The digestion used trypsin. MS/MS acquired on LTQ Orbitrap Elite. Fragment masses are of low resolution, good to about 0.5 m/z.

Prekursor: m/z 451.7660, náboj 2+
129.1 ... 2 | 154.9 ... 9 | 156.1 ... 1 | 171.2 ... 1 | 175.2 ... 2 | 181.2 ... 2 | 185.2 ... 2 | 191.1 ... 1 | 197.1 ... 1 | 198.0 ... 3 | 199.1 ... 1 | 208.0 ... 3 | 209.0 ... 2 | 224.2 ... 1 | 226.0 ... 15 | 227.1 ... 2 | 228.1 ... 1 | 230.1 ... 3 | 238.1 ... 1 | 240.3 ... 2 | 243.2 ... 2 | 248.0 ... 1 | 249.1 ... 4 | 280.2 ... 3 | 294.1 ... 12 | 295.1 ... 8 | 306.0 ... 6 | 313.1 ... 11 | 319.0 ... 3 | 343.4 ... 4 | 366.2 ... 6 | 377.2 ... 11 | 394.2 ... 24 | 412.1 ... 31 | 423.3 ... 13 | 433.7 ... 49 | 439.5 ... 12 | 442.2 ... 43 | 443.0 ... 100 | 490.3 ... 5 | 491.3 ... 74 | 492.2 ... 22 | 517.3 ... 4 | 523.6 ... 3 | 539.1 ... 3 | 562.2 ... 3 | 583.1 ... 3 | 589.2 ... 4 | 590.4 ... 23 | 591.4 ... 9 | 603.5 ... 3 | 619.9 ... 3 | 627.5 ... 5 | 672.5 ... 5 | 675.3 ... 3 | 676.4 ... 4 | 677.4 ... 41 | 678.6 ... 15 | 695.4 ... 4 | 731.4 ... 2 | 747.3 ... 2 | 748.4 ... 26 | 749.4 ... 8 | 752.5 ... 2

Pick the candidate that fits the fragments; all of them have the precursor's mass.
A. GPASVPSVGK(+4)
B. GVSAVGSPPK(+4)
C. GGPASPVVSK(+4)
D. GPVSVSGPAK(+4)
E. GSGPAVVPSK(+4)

Answer: A, GPASVPSVGK(+4).

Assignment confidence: 0.99
Interpreted peaks:
b2	154.9
a3	198.0
b3	226.0
b4	313.1
y4-NH3	377.2
y4	394.2
b5	412.1
y9²⁺	423.3
p-H2O²⁺	443.0
y5	491.3
y5+i	492.2
y6	590.4
y6+i	591.4
y7	677.4
y7+i	678.6
b8	695.4
y8	748.4
y8+i	749.4